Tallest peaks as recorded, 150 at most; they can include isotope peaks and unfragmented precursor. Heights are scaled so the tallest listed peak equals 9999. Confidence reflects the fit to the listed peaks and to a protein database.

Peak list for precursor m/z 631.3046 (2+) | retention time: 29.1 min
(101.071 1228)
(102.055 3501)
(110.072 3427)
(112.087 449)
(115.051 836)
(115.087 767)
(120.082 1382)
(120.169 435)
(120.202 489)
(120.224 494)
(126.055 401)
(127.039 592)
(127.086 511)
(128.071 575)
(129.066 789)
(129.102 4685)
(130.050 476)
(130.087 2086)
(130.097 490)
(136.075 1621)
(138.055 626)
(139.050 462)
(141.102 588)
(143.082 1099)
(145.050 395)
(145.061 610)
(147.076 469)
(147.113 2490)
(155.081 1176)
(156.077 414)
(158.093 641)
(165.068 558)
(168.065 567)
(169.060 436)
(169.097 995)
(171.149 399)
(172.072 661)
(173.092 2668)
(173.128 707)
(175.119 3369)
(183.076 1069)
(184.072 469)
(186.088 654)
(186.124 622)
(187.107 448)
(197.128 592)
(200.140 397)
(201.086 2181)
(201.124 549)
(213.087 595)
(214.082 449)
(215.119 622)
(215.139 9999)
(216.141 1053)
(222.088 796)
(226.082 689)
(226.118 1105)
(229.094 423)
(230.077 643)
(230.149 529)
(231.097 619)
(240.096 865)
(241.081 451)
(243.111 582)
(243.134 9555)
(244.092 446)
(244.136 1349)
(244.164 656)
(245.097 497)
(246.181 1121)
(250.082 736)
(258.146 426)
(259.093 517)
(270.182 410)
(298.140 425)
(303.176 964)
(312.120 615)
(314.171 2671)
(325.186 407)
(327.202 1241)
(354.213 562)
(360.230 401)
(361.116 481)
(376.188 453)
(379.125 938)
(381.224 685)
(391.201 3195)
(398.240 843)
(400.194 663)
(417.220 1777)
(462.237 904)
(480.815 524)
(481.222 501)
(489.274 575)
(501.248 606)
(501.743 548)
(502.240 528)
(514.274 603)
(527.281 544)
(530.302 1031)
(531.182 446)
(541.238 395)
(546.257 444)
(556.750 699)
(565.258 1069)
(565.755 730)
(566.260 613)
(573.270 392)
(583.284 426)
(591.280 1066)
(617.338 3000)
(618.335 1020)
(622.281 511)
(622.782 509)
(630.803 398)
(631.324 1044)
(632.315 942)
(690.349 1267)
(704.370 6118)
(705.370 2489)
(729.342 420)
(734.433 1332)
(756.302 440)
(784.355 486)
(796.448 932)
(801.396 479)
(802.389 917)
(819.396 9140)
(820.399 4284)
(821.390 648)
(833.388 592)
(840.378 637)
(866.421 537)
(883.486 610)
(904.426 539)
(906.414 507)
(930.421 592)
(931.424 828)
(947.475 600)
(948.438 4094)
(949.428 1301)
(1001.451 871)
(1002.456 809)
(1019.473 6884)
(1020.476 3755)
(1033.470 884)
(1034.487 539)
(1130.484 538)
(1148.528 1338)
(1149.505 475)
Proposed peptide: LEAEN[Deamidated]SSLNQR
Est. probability: 99%
Modifications: deamidation on N5
Molecular formula: C50H84N16O22
Calculated monoisotopic mass: 1260.5946 Da
Mass error: +0.0 ppm
Explained intensity: 50%
Bonds covered: 10 of 10
Peak identities:
y1	175.119
y2	303.176
y3	417.220
y4	530.302
y5	617.338
y6	704.370
y7	819.396
y8	948.438
y9	1019.473
y10	1148.528
b2	243.134
b3	314.171
y1-NH3	158.093
y3-NH3	400.194
y8-H2O	930.421
y9-H2O	1001.451
a2	215.139
int EA-CO	173.092
int SL-CO	173.128
int EA-H2O	183.076
int EA	201.086
int SL	201.124
int NQ	243.111
Q immonium	101.071
E immonium	102.055
R-NH3 immonium	112.087
a2 13C	216.141
b2 13C	244.136
y6 13C	705.370
y7 13C	820.399
y9-H2O 13C	1002.456
y9 13C	1020.476

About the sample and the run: This one is from Drosophila melanogaster. The proteins had been digested by trypsin. Instrument: Q Exactive (fragmentation by HCD).